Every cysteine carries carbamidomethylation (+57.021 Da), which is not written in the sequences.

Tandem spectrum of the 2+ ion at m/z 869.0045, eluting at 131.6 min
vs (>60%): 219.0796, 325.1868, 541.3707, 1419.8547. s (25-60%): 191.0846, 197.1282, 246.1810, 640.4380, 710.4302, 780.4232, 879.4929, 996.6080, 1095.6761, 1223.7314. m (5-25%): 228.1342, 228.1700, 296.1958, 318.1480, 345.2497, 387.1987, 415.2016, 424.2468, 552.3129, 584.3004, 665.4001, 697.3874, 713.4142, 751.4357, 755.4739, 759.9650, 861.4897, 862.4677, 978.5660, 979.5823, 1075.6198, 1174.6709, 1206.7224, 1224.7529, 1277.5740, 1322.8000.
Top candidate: SMVPVQVQLDVPVVKV 0.99
Molecular formula: C79H137N19O22S | Mass error: +2.2 ppm | From protein: Regulator of chromosome condensation (RCC1, P18754) | Position in protein: 162-177 | Neutral mass: 1735.994 Da | Residues whose order the peaks leave open: S1-M2, Q8-D10, P12-V13, K15-V16
Peaks accounted for: a2 (191.0846) | int. VP (197.1282) | b2 (219.0796) | int. VQ (228.1342) | y2-H2O (228.1700) | y2 (246.1810) | int. VPV (296.1958) | b3 (318.1480) | int. PVQ (325.1868) | y3 (345.2497) | b4 (415.2016) | y5 (541.3707) | int. PVQVQ (552.3129) | y6 (640.4380) | int. PVQVQL (665.4001) | y13 2+ (710.4302) | y14 2+ (759.9650) | y9-NH3 (979.5823) | y9 (996.6080) | y10 (1095.6761) | y11 (1223.7314) | y12 (1322.8000) | y13 (1419.8547)

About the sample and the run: The sample is from Homo sapiens. Sample details: run type: fraction series; material: cell lysate tryptic digest; method: 2D SCX-RP UHPLC-MS/MS, long gradients; fraction: SCX 20 mM salt step. Fragmentation method: HCD.